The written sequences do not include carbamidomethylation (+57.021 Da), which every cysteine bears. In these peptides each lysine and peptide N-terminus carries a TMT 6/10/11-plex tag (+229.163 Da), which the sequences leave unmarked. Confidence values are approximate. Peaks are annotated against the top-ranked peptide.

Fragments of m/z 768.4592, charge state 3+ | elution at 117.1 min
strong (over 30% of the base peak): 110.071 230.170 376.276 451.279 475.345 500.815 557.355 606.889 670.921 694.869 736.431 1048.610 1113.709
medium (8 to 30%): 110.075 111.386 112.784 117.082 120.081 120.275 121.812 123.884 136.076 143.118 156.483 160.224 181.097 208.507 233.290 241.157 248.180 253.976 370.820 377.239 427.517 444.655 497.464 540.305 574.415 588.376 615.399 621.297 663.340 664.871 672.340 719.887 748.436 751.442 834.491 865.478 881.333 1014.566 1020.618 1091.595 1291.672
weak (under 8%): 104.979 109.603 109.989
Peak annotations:
- cleaved tag, 230.170
- y1, 376.276
- b4^2, 451.279
- y2, 475.345
- b5^2, 500.815
- b6^2, 557.355
- y3, 574.415
- b7^2, 606.889
- b8^2, 670.921
- y5, 834.491
- b11^2, 865.478
- y7, 1091.595
- b6, 1113.709
Assignment: KAQDVLVQEMEVVK
Probability correct: 0.99
Share of listed intensity explained: 44%
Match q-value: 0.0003
Protein: Cell division cycle 5 like (CDC5L, A0ABI7YMY0)
Protein positions: 631-644
Species: Felis catus
Neutral mass: 2302.356 Da

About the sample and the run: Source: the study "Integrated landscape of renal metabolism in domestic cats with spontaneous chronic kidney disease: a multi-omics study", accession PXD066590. Sample organism: Felis catus. Sample conditions: material: kidney medulla. Proteins were cut into peptides with trypsin. Instrument of acquisition: Orbitrap Fusion Lumos.